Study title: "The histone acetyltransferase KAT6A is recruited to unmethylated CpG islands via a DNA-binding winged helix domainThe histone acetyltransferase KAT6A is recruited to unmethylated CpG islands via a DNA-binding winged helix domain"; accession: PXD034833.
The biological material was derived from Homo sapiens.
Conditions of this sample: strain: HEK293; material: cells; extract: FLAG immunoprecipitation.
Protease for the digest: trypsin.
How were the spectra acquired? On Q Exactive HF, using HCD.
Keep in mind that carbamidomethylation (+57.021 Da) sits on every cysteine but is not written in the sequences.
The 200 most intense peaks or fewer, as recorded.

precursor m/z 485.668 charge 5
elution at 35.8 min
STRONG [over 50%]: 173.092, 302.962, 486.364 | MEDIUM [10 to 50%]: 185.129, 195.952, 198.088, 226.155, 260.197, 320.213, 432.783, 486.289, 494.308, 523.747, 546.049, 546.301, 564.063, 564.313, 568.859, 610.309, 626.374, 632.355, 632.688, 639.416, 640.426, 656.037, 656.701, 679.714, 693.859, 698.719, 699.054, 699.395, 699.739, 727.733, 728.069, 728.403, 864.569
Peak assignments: y6 at 639.416, y6++ at 320.213, y8 +PK at 864.569, y8++ at 432.783, y18+++ at 632.355, y19+++ +A at 656.037, y20+++ +A at 679.714, y21+++ +G at 698.719, y22+++ +S at 727.733, b2 +TA at 173.092, b12++ at 523.747, internal PK at 226.155, y18+++ iso1 at 632.688, y21+++ iso1 at 699.054, y21+++ iso2 at 699.395, y22+++ iso1 at 728.069, y22+++ iso2 at 728.403
Putative peptide: TAASGAAGDKDTKDISAPKPGPLKK - fairly high, 90%
Modifications: none
Explained intensity: 51%
Cleavages seen: 9 of 24
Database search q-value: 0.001
Protein match: Cytoskeleton-associated protein 5 (CKAP5, Q14008)
Protein positions: 521-545
Protein's organism: Homo sapiens